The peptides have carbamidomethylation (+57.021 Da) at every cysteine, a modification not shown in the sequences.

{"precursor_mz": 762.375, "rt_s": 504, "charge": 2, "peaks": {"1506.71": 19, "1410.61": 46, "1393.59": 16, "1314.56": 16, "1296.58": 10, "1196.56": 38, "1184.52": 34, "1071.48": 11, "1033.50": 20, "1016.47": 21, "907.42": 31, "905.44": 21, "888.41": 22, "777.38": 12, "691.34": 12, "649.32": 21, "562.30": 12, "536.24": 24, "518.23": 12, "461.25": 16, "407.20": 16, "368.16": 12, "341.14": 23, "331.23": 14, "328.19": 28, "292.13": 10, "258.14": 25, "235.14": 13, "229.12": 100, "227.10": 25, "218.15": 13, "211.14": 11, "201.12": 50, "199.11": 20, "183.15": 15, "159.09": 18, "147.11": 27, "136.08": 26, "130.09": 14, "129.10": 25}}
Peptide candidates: {"VEVYQQQIEMEK": 0.99}
Modifications: none; Monoisotopic mass: 1522.7337 Da; Intensity explained: 57%; Neutral mass: 1522.735 Da; Order not fixed by the main ion series: V1-E2, M10-E11
Peak labels: 147.11: y_1, 407.20: y_3, 536.24: y_4, 649.32: y_5, 777.38: y_6, 905.44: y_7, 1033.50: y_8, 1196.56: y_9, 229.12: b_2, 328.19: b_3, 129.10: y_1-H2O, 130.09: y_1-NH3, 258.14: y_2-H2O, 518.23: y_4-H2O, 888.41: y_7-NH3, 1016.47: y_8-NH3, 201.12: a_2, 292.13: YQ internal, 136.08: immonium Y

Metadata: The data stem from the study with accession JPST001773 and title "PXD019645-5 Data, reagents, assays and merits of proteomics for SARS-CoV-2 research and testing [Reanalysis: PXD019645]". Enzymatic digestion was performed using trypsin. Recorded on Orbitrap Fusion Lumos.